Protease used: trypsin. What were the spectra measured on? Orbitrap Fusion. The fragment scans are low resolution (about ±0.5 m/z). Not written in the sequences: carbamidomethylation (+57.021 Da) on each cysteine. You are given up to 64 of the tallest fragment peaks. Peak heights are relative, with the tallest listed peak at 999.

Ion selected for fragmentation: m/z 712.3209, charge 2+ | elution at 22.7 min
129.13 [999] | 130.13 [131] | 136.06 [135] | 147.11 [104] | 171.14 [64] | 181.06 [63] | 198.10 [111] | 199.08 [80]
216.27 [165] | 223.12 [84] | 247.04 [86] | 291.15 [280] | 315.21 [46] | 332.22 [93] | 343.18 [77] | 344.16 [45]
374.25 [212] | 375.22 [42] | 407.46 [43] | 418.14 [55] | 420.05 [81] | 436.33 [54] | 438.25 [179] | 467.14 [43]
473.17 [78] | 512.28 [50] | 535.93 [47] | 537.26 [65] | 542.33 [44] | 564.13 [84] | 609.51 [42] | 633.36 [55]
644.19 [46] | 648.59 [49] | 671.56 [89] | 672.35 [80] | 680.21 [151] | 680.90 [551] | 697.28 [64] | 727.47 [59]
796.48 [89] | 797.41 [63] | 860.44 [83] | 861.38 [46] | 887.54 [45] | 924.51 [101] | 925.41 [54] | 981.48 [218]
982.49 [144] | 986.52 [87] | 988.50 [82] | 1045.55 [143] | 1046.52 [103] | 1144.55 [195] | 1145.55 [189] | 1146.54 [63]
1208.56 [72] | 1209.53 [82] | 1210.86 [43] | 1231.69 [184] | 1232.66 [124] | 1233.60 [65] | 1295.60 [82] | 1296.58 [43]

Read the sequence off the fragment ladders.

From precursor m/z 712.3209 and charge 2+, the neutral mass comes to 1422.627 Da.

The y series goes from the C-terminus, and its starting value is water plus a proton (19.018):
y1 147.11: +128.09 = K/Q
y3 291.15: +144.04 = a gap (could be G + S, in either order)
y4 438.25: +147.10 = perhaps F, or M(+15.99)
y5 537.26: +99.01 = V
y6 697.28: +160.02 = C(+57.02)
y7 860.44: +163.16 = Y
y 988.50: +128.06 = a gap (could be K/Q, or A + G, in either order)
y 1045.55: +57.05 = G
y 1208.56: +163.01 = Y
y 1295.60: +87.04 = S
Delta (MH+ - last y): 128.03 = K/Q

Reading from the N-terminal end, the b series starts at a proton (1.007):
b2 216.27: +215.26 = a gap (could be K/Q + S, or N + T, in either order)
b4 436.33: +220.06 = a gap (could be G + Y, in either order)
b 564.13: +127.80 = a gap (could be K/Q, or A + G, in either order)
b 727.47: +163.34 = Y
b 887.54: +160.07 = C(+57.02)
b 986.52: +98.98 = V

Combined: (K/Q)SYG[127.80]YCV[147.10][144.04](K/Q). These steps give only the mass of each gap.

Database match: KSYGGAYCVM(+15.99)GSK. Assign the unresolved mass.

Gap 127.80 -> GA (128.059)
Gap 147.10 -> M(+15.99) (147.035)
Gap 144.04 -> GS (144.053)
Its calculated mass is 1422.627 Da, and the precursor gives 1422.627.

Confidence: high, 99%
Assigned peaks:
147.11,y1
291.15,y3
438.25,y4
537.26,y5
697.28,y6
860.44,y7
988.50,y9
1045.55,y10
1208.56,y11
1295.60,y12
648.59,y12^2
216.27,b2
436.33,b4
564.13,b6
727.47,b7
887.54,b8
986.52,b9
129.13,y1-H2O
198.10,b2-H2O
418.14,b4-H2O
136.06,Y immonium
861.38,y7 isotope
1046.52,y10 isotope
1296.58,y12 isotope